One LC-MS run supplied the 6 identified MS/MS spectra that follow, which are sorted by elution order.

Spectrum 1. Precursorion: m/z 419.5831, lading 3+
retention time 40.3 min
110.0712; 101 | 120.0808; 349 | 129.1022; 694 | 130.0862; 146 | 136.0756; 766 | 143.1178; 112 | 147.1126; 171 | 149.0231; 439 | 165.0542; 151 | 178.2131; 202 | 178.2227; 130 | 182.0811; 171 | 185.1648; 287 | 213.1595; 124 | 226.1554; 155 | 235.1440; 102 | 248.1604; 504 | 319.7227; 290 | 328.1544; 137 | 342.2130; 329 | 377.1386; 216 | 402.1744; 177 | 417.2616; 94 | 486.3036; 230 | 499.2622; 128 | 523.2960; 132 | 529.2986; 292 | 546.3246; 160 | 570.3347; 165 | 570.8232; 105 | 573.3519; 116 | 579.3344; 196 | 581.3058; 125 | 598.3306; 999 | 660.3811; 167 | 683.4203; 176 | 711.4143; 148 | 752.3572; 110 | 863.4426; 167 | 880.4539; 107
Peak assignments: {"y1-H2O": 129.1022, "y1-NH3": 130.0862, "y1": 147.1126, "a2": 185.1648, "b2": 213.1595, "y2": 248.1604, "int. LRDN": 499.2622, "y5-NH3": 529.2986, "y5": 546.3246, "y10-H2O^2": 570.3347, "y10-NH3^2": 570.8232, "y10^2": 579.3344, "b5-NH3": 581.3058, "b5": 598.3306, "a6": 683.4203, "b6": 711.4143}
Top hit: VLRDNIQGITK
How sure: 0.98
Share of listed intensity explained: 47%
Cleavages seen: 6 of 10
Taxon: Homo sapiens

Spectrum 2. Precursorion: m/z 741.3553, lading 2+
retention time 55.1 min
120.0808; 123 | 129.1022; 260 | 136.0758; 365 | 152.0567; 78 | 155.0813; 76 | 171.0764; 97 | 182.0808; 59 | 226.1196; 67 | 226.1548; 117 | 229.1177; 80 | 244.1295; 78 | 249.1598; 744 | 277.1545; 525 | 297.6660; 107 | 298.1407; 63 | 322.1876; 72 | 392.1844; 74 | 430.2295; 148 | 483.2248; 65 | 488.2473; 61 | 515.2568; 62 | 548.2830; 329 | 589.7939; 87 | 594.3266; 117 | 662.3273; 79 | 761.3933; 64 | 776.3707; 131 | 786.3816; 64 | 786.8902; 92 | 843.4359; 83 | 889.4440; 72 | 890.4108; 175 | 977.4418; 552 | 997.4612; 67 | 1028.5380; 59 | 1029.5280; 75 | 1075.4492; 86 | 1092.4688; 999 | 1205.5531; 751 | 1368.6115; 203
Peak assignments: {"F immonium": 120.0808, "Y immonium": 136.0758, "int. ID": 229.1177, "a2": 249.1598, "b2": 277.1545, "y2": 322.1876, "int. YID": 392.1844, "y4": 548.2830, "y5": 662.3273, "y6": 776.3707, "y7": 890.4108, "y8": 977.4418, "y9-NH3": 1075.4492, "y9": 1092.4688, "y10": 1205.5531, "y11": 1368.6115}
Top hit: IYIDSNNNPERF
How sure: 0.99
Share of listed intensity explained: 71%
Cleavages seen: 9 of 11
Taxon: Homo sapiens

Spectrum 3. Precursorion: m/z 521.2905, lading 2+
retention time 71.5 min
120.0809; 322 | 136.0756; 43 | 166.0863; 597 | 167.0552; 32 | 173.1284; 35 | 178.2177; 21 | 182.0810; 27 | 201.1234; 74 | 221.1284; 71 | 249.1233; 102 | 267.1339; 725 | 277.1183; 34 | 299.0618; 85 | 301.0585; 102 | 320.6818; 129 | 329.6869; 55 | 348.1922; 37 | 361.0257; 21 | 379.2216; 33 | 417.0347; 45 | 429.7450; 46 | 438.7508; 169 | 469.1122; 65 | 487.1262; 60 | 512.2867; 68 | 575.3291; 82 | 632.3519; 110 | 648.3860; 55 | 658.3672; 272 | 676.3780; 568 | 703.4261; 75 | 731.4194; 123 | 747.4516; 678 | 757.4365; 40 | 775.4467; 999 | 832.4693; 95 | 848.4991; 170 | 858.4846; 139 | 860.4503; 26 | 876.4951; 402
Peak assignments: {"F immonium": 120.0809, "y1": 166.0863, "int. TV-CO": 173.1284, "int. TV": 201.1234, "y2-H2O": 249.1233, "y2": 267.1339, "b6-H2O^2": 329.6869, "y3-H2O": 348.1922, "b7-H2O^2": 379.2216, "b8-H2O^2": 429.7450, "b8^2": 438.7508, "p-H2O^2": 512.2867, "b5": 575.3291, "a6": 648.3860, "b6-H2O": 658.3672, "b6": 676.3780, "a7": 747.4516, "b7-H2O": 757.4365, "b7": 775.4467, "a8": 848.4991, "b8-H2O": 858.4846, "b8": 876.4951}
Top hit: RLFGTTVTF
How sure: 0.99
Share of listed intensity explained: 83%
Cleavages seen: 4 of 8
Taxon: Homo sapiens

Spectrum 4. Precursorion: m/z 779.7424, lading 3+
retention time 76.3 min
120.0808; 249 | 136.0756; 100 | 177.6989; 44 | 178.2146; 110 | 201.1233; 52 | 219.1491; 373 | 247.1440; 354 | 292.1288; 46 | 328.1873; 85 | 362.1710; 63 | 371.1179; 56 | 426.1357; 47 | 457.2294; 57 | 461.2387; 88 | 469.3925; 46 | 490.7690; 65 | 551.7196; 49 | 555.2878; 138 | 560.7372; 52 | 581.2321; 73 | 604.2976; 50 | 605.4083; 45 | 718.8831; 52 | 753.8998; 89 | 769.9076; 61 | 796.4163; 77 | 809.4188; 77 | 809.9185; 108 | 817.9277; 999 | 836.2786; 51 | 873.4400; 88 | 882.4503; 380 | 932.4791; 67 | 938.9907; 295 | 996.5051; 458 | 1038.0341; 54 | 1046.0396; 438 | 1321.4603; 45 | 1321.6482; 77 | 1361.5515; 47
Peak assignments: {"F immonium": 120.0808, "Y immonium": 136.0756, "int. TV": 201.1233, "a2": 219.1491, "b2": 247.1440, "int. VDL": 328.1873, "int. FVD": 362.1710, "int. VDLE": 457.2294, "b4": 461.2387, "y8^2": 490.7690, "y9^2": 555.2878, "y12^2": 718.8831, "y14-NH3^2": 809.4188, "y14-NH3^2 isotope": 809.9185, "y14^2": 817.9277, "y15-H2O^2": 873.4400, "y15^2": 882.4503, "y16^2": 938.9907, "y17^2": 996.5051, "y18^2": 1046.0396}
Top hit: VFVDLEPTVIDEVRTGTYRQ
How sure: 0.90
Share of listed intensity explained: 79%
Cleavages seen: 8 of 19

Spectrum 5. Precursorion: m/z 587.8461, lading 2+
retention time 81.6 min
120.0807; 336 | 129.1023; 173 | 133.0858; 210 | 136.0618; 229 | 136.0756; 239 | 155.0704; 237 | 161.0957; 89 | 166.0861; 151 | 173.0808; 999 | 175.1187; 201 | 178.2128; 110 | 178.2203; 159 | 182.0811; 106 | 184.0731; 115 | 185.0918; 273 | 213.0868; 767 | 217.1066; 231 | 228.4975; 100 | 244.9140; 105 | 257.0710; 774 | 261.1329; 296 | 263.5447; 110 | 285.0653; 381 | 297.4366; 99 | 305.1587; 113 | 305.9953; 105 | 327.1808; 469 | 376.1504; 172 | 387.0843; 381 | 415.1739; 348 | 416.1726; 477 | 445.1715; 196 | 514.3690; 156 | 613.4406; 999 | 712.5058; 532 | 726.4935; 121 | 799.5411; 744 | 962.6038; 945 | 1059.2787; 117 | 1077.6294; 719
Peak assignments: {"Y immonium": 136.0756, "y1": 175.1187, "a2": 185.0918, "b2": 213.0868, "b3": 376.1504, "b4-H2O": 445.1715, "y4": 514.3690, "y5": 613.4406, "y6": 712.5058, "y7": 799.5411, "y8": 962.6038, "y9": 1077.6294}
Top hit: PDYSVVLLLR
How sure: 0.99
Share of listed intensity explained: 45%
Cleavages seen: 7 of 9
Taxon: Homo sapiens

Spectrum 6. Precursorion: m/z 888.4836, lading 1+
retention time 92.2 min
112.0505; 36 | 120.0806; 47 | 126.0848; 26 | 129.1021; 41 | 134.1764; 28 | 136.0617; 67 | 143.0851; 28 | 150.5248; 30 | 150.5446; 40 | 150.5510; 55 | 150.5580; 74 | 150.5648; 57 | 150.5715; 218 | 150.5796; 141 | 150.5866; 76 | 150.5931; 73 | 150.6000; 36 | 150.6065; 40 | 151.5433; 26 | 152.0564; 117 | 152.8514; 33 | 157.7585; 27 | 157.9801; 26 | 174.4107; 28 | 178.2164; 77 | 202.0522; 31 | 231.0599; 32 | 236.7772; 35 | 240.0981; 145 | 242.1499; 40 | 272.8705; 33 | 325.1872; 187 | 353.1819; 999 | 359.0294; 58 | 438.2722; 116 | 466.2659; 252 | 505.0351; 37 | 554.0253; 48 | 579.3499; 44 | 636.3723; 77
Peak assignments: {"b2": 240.0981, "int. QL": 242.1499, "a3": 325.1872, "b3": 353.1819, "a4": 438.2722, "b4": 466.2659, "b5": 579.3499, "b6": 636.3723}
Top hit: (pyro)-QQLLIGAY
How sure: 0.90
Share of listed intensity explained: 52%
Cleavages seen: 5 of 7
Taxon: Homo sapiens

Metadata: Sampled organism(s): Homo sapiens. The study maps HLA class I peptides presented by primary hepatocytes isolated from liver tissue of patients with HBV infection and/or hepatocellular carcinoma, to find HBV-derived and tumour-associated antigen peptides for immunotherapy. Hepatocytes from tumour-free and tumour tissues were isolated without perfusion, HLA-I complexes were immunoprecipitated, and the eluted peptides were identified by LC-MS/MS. The peptides were not produced by a protease digestion step. Which instrument and fragmentation? Orbitrap Fusion Lumos and HCD.